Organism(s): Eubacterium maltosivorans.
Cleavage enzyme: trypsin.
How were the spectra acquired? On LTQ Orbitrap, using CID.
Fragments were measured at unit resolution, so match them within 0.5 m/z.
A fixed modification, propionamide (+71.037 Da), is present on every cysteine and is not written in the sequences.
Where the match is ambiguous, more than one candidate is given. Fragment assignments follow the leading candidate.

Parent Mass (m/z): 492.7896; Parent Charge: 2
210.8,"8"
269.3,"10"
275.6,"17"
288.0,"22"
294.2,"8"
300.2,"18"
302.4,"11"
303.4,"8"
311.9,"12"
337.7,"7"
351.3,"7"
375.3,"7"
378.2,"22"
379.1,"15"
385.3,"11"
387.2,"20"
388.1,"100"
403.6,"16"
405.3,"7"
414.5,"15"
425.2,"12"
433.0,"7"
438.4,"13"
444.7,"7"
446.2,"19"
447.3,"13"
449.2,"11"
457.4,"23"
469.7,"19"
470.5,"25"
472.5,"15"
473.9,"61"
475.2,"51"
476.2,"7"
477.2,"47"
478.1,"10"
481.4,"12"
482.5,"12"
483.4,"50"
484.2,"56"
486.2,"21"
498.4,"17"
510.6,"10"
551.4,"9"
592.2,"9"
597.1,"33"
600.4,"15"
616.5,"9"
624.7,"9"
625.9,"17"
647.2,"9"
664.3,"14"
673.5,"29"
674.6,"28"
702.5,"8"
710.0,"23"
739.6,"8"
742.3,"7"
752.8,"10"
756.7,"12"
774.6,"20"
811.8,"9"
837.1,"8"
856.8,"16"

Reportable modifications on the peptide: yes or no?
Yes, modified as follows: cyclisation to pyroglutamate on the N-terminus.

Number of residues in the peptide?
The peptide is 9 residues long.

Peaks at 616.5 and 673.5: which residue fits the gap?
The gap equals 57.0 and corresponds to glycine (G), which has a residue mass of 57.0.

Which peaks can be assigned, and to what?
{"y7++ or y3": 388.1, "precursor-H2O++": 484.2, "b6": 597.1, "y6": 673.5, "y7": 774.6, "b5": 498.4, "y5": 616.5, "b3-H2O": 294.2, "b4-H2O": 351.3}

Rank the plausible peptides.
{"[Gln->pyro-Glu]-QVTGEVLKK": 0.98}

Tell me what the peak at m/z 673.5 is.
The peak at m/z 673.5 is y6: the last 6 residues (GEVLKK), charge 1+.

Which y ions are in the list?
y5, y6 and y7.

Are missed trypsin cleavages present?
1, namely after K8.